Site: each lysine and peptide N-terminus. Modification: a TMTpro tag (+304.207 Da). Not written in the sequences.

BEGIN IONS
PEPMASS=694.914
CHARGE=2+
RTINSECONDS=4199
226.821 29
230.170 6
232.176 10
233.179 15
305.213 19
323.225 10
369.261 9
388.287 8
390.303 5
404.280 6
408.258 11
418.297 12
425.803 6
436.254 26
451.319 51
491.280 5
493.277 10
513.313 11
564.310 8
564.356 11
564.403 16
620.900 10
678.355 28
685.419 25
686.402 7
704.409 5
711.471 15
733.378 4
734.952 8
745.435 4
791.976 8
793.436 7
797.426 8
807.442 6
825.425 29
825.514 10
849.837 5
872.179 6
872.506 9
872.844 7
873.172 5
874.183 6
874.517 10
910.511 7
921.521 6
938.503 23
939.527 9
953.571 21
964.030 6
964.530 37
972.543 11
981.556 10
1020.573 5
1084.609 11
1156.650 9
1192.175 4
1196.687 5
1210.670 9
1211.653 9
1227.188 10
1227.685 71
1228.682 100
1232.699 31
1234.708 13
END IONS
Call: MGANFLK (confidence 99%)
PTMs: only the fixed ones
Chemical formula: C51[13C]14H107N11[15N]4O15S
Monoisotopic mass: 1387.8143 Da
Matched intensity: 32%
Bonds covered: 6 of 6
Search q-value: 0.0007
Residues the ladder does not order: none
Marked peaks:
whole tag 305.213
a1 408.258
b1 436.254
y1 451.319
b2 493.277
b3 564.310
y2 564.403
b4 678.355
prec-NH3^2+ 686.402
y3 711.471
a5 797.426
b5 825.425
y4 825.514
a6 910.511
b6 938.503
y6 953.571

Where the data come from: Digested with trypsin. The experiment used Orbitrap Fusion Lumos as its mass spectrometer.